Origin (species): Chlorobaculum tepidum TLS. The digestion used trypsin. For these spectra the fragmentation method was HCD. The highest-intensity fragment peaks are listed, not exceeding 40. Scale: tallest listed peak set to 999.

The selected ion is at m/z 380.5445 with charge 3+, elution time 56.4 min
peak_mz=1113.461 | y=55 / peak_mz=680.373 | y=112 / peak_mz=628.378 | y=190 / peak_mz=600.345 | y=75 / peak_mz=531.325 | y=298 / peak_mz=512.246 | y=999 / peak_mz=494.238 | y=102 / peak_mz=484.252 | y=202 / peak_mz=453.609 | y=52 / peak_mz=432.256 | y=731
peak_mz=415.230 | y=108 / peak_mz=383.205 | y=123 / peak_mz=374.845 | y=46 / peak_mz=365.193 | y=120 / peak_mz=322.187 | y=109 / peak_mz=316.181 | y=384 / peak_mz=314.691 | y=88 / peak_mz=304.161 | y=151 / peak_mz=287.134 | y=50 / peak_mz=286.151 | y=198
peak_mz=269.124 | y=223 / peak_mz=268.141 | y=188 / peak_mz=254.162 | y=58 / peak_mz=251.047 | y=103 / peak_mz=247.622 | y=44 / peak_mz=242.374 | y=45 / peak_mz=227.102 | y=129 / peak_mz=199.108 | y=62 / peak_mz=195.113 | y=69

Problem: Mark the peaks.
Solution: int(PE-28) 199.108; int(PE) 227.102; b4-18^2 247.622; int(RP) 254.162; b2-18 268.141; b2-17 269.124; b2 286.151; y2-17 287.134; y2 304.161; y5^2 314.691; b3-18 365.193; b3 383.205; y3-17 415.230; y3 432.256; a4 484.252; b4-18 494.238; b4 512.246; y4 531.325; y5 628.378

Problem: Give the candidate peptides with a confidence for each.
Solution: ERPEPVKER
Reliability: almost certain